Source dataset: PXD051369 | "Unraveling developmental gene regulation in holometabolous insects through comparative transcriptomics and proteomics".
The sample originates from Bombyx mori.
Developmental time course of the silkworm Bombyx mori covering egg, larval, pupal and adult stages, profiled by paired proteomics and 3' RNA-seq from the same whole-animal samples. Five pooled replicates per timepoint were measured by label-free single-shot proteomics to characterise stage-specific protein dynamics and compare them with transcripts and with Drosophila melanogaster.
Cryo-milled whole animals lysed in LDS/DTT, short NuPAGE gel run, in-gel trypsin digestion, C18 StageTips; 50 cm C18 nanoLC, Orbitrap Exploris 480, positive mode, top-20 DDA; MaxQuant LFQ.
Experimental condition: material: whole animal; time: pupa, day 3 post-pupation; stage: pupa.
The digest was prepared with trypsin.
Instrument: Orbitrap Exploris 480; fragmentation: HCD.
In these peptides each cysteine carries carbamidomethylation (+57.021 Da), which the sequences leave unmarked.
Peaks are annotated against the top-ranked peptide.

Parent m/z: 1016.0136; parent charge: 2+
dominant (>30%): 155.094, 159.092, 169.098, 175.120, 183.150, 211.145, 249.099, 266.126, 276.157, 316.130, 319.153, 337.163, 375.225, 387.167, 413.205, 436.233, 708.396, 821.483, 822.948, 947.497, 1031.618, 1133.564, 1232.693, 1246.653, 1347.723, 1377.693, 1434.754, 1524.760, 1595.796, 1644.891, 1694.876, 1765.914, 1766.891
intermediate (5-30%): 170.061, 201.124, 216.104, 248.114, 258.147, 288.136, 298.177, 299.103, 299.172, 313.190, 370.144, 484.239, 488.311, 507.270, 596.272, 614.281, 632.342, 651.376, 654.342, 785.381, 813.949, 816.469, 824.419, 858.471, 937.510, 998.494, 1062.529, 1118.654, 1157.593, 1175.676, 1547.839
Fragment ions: b2 = 266.126; y17 = 1765.914; y15 = 1595.796; y9 = 947.497; y14 = 1524.760; y13 = 1377.693; y12 = 1246.653; y11 = 1133.564; y1 = 175.120; b3 = 337.163; b4 = 436.233; y16 = 1694.876; b2-NH3 = 249.099; b3-H2O = 319.153; b5 = 507.270; y10 = 1062.529; b6 = 654.342; y6 = 632.342; b7 = 785.381; y8 = 816.469; internal QAV = 299.172; b2-H2O = 248.114
Rank 1: HQAVAFMLADMAIGVETAR
Assignment confidence: secure, 99%
PTMs: none
Theoretical neutral mass: 2030.0078 Da
Intensity explained: 38%
Bonds covered: 12 of 18
Observed mass: 2030.013 Da
Residues the ladder does not order: H1-Q2, A12-I13, G14-A18